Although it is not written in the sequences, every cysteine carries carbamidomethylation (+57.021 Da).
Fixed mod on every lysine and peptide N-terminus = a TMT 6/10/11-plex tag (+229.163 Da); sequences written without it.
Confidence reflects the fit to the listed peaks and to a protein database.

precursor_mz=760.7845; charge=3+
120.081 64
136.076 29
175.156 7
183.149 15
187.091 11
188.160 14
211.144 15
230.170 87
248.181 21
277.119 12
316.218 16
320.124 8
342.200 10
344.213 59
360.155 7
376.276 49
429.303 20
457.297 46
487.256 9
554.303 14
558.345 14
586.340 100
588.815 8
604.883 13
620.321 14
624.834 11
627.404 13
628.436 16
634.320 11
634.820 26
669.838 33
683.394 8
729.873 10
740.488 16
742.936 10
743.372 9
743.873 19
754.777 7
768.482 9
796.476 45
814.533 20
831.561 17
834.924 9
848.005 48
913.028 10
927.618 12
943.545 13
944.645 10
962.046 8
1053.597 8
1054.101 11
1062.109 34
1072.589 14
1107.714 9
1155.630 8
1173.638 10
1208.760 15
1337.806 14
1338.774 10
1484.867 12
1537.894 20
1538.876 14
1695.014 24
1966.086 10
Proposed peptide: NLEPLFETYLSVLRK
Chance of being right: 0.99
Chemical formula: C101[13C]8H176N22[15N]2O28 | Calculated mass: 2279.3295 Da | Precursor error: +1.0 ppm | Bonds covered: 11 of 14 | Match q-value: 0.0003 | Protein's organism: Homo sapiens | Precursor neutral mass: 2279.332 Da
Fragment annotation: b3 586.34, tag ion 230.17, immonium F 120.08, b1 344.21, y1 376.28, y12++ 848.01, b2 457.30, b5 796.48, immonium Y 136.08, y12 1695.01, a2 429.30, y5-NH3 814.53, y5 831.56, a1 316.22, y3-NH3 628.44, internal-PL-CO 183.15, internal-PL 211.14, y8 1208.76, b7 1072.59, a3 558.35, y9 1337.81, b6 943.55, y8++ 604.88, y6-NH3 927.62, internal-FE 277.12, y10 1484.87, y10++ 742.94, b8 1173.64, y6 944.65, internal-EPLF 487.26, y7 1107.71, a5 768.48, b4 683.39, b8-H2O 1155.63, p-H2O+++ 754.78

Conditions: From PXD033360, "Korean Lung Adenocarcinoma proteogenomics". The sample material stems from Homo sapiens. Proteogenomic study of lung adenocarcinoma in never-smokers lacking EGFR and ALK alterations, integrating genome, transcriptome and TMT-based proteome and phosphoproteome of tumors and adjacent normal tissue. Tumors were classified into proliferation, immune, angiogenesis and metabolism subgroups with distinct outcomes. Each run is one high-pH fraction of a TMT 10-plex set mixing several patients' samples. Experimental condition: material: lung tissue; clinical group: never-smoker lung adenocarcinoma without EGFR or ALK alteration; extract: tryptic peptides, high-pH reversed-phase fraction, global proteome; fraction: 5. Proteins were cut into peptides with trypsin. Fragment spectra were generated by HCD and measured on Q Exactive.